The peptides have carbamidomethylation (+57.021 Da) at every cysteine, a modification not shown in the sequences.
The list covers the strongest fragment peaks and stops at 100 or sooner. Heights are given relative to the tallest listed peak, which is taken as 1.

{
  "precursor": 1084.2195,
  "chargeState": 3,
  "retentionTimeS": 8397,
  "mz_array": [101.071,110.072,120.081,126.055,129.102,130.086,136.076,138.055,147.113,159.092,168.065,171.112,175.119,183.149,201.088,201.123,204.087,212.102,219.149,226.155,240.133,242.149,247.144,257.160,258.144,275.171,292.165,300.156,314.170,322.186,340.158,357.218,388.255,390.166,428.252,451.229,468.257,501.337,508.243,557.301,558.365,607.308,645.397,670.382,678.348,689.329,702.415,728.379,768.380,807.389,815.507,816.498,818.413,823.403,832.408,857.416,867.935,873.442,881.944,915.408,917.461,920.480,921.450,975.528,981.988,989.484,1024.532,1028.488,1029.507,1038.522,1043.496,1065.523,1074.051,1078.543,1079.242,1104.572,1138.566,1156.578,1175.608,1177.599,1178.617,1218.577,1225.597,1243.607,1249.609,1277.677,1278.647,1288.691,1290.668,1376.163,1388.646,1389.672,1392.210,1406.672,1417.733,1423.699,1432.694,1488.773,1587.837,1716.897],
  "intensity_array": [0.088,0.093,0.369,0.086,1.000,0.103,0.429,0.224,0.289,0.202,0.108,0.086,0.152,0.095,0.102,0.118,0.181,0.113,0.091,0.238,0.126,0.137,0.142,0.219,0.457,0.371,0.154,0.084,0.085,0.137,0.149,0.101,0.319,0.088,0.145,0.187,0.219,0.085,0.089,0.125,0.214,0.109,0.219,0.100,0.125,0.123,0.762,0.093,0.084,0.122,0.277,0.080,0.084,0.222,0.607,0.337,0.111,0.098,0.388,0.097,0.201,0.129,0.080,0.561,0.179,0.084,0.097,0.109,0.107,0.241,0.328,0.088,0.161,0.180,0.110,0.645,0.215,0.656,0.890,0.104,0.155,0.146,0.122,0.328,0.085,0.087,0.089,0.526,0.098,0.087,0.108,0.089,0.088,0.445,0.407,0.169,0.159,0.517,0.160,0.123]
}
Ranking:
- KPNQPYEWISYKEVAELAECIGSGLIQK (confidence 99%)
PTMs: only the fixed ones; Chemical formula: C147H228N36O45S; Monoisotopic mass: 3249.6380 Da; Error: -0.4 ppm; Cleavages seen: 24 of 27; Source protein: Long-chain-fatty-acid--CoA ligase 1 (Acsl1, P41216); Position in protein: 114-141; Protein's organism: Mus musculus; Observed mass: 3249.637 Da; Stretches of unproven order: K1-P2, N3-Q4, P5-Y6
Interpreted peaks: {"101.071": "immonium Q", "129.102": "y1-18", "130.086": "y1-17", "136.076": "immonium Y", "147.113": "y1", "159.092": "immonium W", "171.112": "internal VA", "201.088": "internal AE", "201.123": "internal IS", "212.102": "internal PN", "226.155": "b2", "242.149": "internal IQ", "257.160": "y2-18", "258.144": "y2-17", "275.171": "y2", "292.165": "internal YK", "300.156": "internal EVA", "314.170": "internal AEL", "322.186": "b3-18", "388.255": "y3", "390.166": "internal PYE", "428.252": "internal KEVA", "451.229": "b4-17", "468.257": "b4", "501.337": "y4", "508.243": "internal SYKE", "558.365": "y5", "645.397": "y6", "689.329": "internal PYEWI", "702.415": "y7", "728.379": "b6", "823.403": "b13-18^2", "832.408": "b13^2", "857.416": "b7", "881.944": "b14^2", "917.461": "b15^2", "975.528": "y9", "981.988": "b16^2", "1038.522": "b17^2", "1043.496": "b8", "1065.523": "b18-17^2", "1074.051": "b18^2", "1078.543": "prec-17^3", "1104.572": "y10", "1138.566": "b19^2", "1156.578": "b9", "1175.608": "y11", "1218.577": "b20^2", "1225.597": "b10-18", "1243.607": "b10", "1288.691": "y12", "1392.210": "y24^2", "1406.672": "b11", "1417.733": "y13", "1423.699": "b25-17^2", "1488.773": "y14", "1587.837": "y15", "1716.897": "y16"}

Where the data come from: The specimen is from Mus musculus. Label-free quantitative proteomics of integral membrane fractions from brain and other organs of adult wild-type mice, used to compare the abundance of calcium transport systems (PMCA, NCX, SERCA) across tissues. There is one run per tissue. The sample: genotype: wild type; material: lung; extract: integral membrane fraction (carbonate-extracted); time: adult. Digest: trypsin.